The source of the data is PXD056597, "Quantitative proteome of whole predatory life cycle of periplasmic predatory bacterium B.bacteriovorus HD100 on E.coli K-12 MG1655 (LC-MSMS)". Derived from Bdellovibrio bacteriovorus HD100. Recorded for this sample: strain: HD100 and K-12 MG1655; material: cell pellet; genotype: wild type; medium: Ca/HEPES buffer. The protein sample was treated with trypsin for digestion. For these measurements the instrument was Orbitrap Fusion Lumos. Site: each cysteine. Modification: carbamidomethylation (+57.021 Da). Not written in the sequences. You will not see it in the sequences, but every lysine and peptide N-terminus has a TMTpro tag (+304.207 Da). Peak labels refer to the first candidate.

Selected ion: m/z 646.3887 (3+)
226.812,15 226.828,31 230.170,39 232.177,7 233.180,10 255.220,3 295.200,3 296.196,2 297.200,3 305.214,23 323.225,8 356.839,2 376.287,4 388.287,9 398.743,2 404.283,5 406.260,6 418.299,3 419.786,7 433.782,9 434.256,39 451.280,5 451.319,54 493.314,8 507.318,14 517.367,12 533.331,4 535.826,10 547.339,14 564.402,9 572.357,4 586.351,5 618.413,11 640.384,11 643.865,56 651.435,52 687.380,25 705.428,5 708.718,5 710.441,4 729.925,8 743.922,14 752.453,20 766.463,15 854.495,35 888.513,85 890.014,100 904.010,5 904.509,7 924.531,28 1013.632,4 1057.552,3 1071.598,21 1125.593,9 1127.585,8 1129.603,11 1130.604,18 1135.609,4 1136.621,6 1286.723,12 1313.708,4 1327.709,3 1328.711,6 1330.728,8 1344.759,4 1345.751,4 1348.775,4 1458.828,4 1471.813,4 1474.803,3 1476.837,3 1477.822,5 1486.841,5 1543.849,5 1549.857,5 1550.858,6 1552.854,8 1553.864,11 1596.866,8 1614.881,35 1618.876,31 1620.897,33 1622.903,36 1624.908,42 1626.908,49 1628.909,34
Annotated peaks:
- 451.319: y1+ +K
- 564.402: y2+ +L
- 651.435: y3+ +S
- 766.463: y4+ +D
- 924.531: y6+ +GT
- 1071.598: y7+ +F
- 752.453: y8++ +K
- 434.256: b1+ +E
- 433.782: b2++ +K
- 1013.632: b3+ +F
- 507.318: b3++
- 535.826: b4++ +G
- 586.351: b5++ +T
- 1286.723: b6+ +D
- 643.865: b6++
- 687.380: b7++ +S
- 1486.841: b8+ +L
- 743.922: b8++
- 406.260: a1+
- 640.384: precursor-H2O+++
- 305.214: tag ion
ID: EKFGTDSLK (99%)
Chemical formula: C69[13C]21H148N14[15N]6O25
Theoretical neutral mass: 1936.1451 Da
Intensity explained: 33%
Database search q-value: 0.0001
Protein: Leucine dehydrogenase (Bd2028, Q6MLI1)
Taxon: Bdellovibrio bacteriovorus
Neutral mass: 1936.144 Da
Order not shown by the fragments: none